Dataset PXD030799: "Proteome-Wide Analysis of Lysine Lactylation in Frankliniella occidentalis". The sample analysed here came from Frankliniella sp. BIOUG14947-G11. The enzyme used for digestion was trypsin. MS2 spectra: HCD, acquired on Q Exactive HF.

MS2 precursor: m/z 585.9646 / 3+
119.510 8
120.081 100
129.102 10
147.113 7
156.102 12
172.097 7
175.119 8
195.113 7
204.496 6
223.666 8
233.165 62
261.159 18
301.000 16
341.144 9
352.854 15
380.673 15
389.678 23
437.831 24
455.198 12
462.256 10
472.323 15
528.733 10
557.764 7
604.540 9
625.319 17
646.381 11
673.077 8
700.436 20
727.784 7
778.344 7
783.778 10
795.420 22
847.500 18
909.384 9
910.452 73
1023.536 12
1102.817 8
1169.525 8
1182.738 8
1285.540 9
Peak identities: 120.081 is immonium F | 389.678 is b6 2+ | 700.436 is y6 | 847.500 is y7 | 472.323 is y4 | 380.673 is b6-H2O 2+ | 455.198 is b7 2+ | 528.733 is b8 2+ | 909.384 is b7 | 175.119 is y1 | 1169.525 is b9 | 778.344 is b6
Best match: DTHHK[Lactyl]SMFIDALIR (35%)
Neutral mass: 1754.872 Da